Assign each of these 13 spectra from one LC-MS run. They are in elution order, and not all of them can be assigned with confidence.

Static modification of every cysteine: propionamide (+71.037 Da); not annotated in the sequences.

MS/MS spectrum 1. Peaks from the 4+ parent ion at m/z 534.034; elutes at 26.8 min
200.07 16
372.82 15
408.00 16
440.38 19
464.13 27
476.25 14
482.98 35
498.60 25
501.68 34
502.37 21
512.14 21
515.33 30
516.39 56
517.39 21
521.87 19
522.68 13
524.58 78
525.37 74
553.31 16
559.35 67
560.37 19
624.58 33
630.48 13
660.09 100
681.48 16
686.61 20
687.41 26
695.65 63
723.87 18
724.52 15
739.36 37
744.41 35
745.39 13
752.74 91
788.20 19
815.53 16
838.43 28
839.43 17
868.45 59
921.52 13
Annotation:
372.82  y8^2
440.38  b13^3
464.13  b14^3
482.98  b15^3
502.37  b10^2 or b16^3
559.35  y5
560.37  y5 iso1
624.58  b12^2
630.48  y6
660.09  b13^2
686.61  b14-H2O^2
687.41  y7
695.65  b14^2
723.87  b15^2
744.41  y8
745.39  y8 iso1
752.74  b16^2
788.20  b17^2
815.53  y9
Shortlist:
- GKPVPLKPN(deam)ADEAAGGAPSVEK [likely, 70%]
- anything else [unlikely, 30%]

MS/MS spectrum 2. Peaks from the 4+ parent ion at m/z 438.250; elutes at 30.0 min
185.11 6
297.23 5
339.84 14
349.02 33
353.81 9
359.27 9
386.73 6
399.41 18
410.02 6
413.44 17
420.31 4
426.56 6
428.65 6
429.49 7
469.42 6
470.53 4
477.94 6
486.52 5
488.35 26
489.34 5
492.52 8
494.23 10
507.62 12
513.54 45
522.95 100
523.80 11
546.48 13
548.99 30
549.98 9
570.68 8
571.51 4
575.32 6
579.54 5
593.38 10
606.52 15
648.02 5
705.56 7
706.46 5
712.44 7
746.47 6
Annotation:
185.11  a2
297.23  b5^2
349.02  y9^3
353.81  b6^2
359.27  y6^2
410.02  y7^2
513.54  y13^3
522.95  y9^2
546.48  y14^3
575.32  b5-H2O
579.54  y10^2
593.38  b5
648.02  y11^2
705.56  y12^2
Shortlist:
- IVKN(deam)HIPETISDKVR [probable, 95%]
Modifications: deamidation on N4
Theoretical neutral mass: 1748.9785 Da

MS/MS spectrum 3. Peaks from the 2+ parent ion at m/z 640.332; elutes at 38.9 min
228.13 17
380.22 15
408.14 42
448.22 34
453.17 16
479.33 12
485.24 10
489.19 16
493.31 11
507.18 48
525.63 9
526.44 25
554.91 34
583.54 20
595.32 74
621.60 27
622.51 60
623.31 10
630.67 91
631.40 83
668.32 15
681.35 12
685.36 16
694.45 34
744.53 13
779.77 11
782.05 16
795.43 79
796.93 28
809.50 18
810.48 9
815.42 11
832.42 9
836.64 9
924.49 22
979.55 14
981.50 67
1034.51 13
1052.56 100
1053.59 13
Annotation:
228.13  b2
448.22  y4
485.24  b5
595.32  y5
631.40  prec-H2O^2
668.32  b7-NH3
685.36  b7
694.45  y6
795.43  y7
815.42  b8-NH3
832.42  b8
924.49  y8
981.50  y9
1034.51  b10
1052.56  y10
1053.59  y10 iso1
Shortlist:
- INAGETVFN(deam)SVK [probable, 95%]
Modifications: deamidation on N9
Theoretical neutral mass: 1278.6456 Da

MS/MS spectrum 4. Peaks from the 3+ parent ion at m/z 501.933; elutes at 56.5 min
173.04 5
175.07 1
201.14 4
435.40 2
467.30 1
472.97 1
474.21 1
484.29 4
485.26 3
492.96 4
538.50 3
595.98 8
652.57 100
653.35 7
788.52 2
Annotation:
175.07  y1
201.14  b2
435.40  y12^3
538.50  y10^2
595.98  y11^2
652.57  y12^2
Shortlist:
- TVLDMN(deam)GADKLLGR [likely, 80%]
- anything else [unlikely, 20%]

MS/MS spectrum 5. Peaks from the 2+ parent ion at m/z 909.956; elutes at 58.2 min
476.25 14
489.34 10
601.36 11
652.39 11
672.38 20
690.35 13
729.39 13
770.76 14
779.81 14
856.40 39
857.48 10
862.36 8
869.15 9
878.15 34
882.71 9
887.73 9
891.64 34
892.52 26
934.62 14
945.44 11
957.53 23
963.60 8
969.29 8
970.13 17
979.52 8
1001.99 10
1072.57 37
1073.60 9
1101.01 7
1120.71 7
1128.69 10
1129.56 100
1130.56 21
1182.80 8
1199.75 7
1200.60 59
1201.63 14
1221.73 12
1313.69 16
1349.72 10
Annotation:
489.34  y4
601.36  b6-H2O
652.39  y5
672.38  b7-H2O
690.35  b7
729.39  b8-H2O
856.40  y7
857.48  y7 iso1
862.36  b9
945.44  b10-H2O
957.53  y8
963.60  b10
1072.57  y9
1073.60  y9 iso1
1129.56  y10
1130.56  y10 iso1
1200.60  y11
1201.63  y11 iso1
1313.69  y12
Shortlist:
- IFSGTLAGN(deam)TGFYNVTR [confident, 99%]
Modifications: deamidation on N9
Theoretical neutral mass: 1817.8948 Da

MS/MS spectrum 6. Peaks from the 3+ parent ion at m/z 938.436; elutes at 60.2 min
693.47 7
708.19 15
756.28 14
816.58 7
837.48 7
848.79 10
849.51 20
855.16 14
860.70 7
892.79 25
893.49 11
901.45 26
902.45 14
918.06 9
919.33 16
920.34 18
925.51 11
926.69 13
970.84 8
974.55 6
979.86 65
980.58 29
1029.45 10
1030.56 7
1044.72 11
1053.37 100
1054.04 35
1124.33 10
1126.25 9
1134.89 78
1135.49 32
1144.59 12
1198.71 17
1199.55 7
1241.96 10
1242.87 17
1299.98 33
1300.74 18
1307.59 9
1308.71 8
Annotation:
708.19  b6
756.28  y14^2
816.58  y8
837.48  b7-H2O
849.51  y15^2
855.16  b7
970.84  y18-H2O^2
979.86  y18^2
1029.45  b9
1030.56  b9 iso1
1053.37  y19^2
1134.89  y20^2
1242.87  y22^2
1299.98  y23^2
Shortlist:
- DVDSQYFSSSWSN(deam)ENHITTVGITPK [possible, 40%]
- DVDSQYFSSSWSNEN(deam)HITTVGITPK [possible, 40%]
- anything else [unlikely, 20%]

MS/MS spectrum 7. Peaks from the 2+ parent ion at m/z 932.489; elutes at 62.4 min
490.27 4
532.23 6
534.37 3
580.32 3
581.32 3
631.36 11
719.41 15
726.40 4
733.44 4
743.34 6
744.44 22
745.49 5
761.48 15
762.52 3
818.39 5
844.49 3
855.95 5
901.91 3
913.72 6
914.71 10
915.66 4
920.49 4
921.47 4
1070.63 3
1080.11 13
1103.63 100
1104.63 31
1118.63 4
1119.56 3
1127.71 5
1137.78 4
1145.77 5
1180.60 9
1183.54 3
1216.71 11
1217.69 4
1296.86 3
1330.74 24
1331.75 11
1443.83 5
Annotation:
490.27  y4
534.37  b5
631.36  b6-NH3
719.41  y6
733.44  a7
743.34  b7-H2O
744.44  b7-NH3
745.49  b7-NH3 iso1
761.48  b7
762.52  b7 iso1
818.39  y7
1103.63  y10
1104.63  y10 iso1
1127.71  b11-H2O
1145.77  b11
1216.71  y11
1217.69  y11 iso1
1330.74  y12
1331.75  y12 iso1
1443.83  y13
Shortlist:
- GYSLINLPSTVTQN(deam)DLK [probable, 85%]
- anything else [unlikely, 15%]
Modifications: deamidation on N14
Theoretical neutral mass: 1862.9626 Da

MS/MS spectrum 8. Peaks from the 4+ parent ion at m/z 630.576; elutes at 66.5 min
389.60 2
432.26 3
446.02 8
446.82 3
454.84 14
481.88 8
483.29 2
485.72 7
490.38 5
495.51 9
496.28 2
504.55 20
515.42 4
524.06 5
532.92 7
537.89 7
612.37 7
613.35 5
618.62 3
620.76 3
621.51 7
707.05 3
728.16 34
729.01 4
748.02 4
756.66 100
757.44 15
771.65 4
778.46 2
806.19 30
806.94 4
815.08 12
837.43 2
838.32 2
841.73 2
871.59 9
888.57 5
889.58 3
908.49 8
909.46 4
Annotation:
454.84  b10^2
532.92  b12^2
728.16  y12^2
756.66  y13^2
806.19  y14^2
837.43  b9
908.49  b10
909.46  b10 iso1
Shortlist:
- GIEHATGGNAVGPAQTLHWVFDLK isolated at M+1 [probable, 85%]
- anything else [unlikely, 15%]
Modifications: none
Theoretical neutral mass: 2517.2765 Da

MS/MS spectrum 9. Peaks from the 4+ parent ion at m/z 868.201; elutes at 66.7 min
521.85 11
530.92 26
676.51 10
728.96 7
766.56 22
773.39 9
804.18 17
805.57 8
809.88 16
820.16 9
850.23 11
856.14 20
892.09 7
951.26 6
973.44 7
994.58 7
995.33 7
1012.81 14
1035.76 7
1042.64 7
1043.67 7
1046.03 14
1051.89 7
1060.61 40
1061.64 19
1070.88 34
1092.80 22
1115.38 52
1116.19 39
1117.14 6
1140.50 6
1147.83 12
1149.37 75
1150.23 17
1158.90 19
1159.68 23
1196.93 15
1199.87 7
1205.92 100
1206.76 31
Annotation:
530.92  y12^2
676.51  y8
805.57  y9
820.16  y17^2
994.58  b20^2
1035.76  y21^2
1042.64  y12-H2O
1060.61  y12
1061.64  y12 iso1
1092.80  b22^2
1149.37  b23^2
1199.87  y25^2
1205.92  b24^2
Shortlist:
- IIGIDLGTSN(deam)SAASVMEGNRPVIIPSAEGTTVGGGK [possible, 45%]
- IIGIDLGTSNSAASVMEGN(deam)RPVIIPSAEGTTVGGGK [unlikely, 25%]
- anything else [unlikely, 30%]

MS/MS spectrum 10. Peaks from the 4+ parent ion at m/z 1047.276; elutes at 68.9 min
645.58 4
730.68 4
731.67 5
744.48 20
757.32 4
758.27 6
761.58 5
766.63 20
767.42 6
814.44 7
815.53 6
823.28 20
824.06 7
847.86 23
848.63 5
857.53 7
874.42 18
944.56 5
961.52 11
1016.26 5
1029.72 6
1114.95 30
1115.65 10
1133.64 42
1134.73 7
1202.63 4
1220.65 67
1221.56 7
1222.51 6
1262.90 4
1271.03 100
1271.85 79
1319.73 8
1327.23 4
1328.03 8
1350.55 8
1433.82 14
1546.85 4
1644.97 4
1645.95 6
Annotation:
645.58  y11^2
766.63  b13^2
823.28  b14^2 or y15^2
847.86  y24^3
1114.95  y21^2
1202.63  b10
1271.03  y24^2
1644.97  b14
1645.95  y15
Shortlist:
- AM(ox)FNDLRQPIEEALPSQPVEVTGLSGVPEAGDHFYVVR isolated at M+2 [possible, 55%]
- anything else [possible, 45%]

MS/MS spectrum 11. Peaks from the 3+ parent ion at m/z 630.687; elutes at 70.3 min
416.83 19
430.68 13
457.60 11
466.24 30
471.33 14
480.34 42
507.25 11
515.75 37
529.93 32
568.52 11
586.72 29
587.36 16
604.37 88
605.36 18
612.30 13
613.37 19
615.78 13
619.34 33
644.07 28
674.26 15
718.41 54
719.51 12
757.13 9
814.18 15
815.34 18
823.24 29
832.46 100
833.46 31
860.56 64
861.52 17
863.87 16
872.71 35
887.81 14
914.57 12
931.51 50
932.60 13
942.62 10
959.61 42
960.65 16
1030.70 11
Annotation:
466.24  y8^2
471.33  b8-H2O^2
480.34  b8^2
529.93  b9^2
586.72  b10^2 or y10^2
604.37  y5
605.36  y5 iso1
644.07  b11^2
718.41  b6
832.46  y7
833.46  y7 iso1
931.51  y8
932.60  y8 iso1
942.62  b8-NH3
959.61  b8
960.65  b8 iso1
Shortlist:
- PKHLLEIQVIDNSDIR [likely, 80%]
- anything else [unlikely, 20%]

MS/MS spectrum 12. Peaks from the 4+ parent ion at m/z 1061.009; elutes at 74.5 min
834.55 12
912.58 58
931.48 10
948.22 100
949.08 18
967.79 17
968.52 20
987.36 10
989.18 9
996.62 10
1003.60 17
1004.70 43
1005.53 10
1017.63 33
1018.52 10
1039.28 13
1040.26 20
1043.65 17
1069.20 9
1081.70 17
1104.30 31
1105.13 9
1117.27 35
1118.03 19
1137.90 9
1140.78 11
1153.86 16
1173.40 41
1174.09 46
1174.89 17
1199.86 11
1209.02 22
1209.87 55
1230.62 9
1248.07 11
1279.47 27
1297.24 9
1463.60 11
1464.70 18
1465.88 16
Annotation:
912.58  y16^2
948.22  y17^2
1004.70  y18^2
1017.63  b18^2
1040.26  y19^2
1081.70  b20^2
1104.30  y21^2
1117.27  b21^2
1153.86  y22^2
1173.40  b22^2
1209.02  b23^2 or y23-H2O^2
1279.47  b36^3
Shortlist:
- AMLVAEDQAMDKEELMEVAGALAPAEEEAKMEYAAVEEK isolated at M+1 [possible, 60%]
- anything else [possible, 40%]

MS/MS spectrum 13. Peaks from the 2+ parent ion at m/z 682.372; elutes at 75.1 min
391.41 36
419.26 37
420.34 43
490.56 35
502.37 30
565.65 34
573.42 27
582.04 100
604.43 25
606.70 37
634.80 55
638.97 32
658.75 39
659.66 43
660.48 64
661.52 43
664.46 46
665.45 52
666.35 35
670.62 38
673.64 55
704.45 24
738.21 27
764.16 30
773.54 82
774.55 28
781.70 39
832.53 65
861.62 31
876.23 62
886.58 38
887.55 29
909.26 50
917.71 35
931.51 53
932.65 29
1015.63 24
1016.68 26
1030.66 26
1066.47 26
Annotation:
502.37  y4
573.42  y5
582.04  y10^2
660.48  y6
773.54  y7
774.55  y7 iso1
861.62  b8
886.58  y8
1015.63  y9
Shortlist:
- SLFELLSAFAHK isolated at M+1 [probable, 90%]
Modifications: none
Theoretical neutral mass: 1361.7343 Da

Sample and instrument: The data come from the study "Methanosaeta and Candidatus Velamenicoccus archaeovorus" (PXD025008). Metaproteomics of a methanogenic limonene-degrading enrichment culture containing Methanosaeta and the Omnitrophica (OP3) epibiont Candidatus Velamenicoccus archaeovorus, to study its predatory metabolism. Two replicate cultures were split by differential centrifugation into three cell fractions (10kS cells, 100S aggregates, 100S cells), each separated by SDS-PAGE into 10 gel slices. The sample: run type: fraction series; organism: Methanosaeta and Candidatus Velamenicoccus archaeovorus (enrichment culture); material: cells; medium: methanogenic medium with limonene as carbon source; extract: 10 000 S pellet (10kS cells); fraction: gel slice 04. Protease for the digest: trypsin. Setup: LTQ Orbitrap Velos, CID. MS2 resolution: low (0.5 m/z tolerance).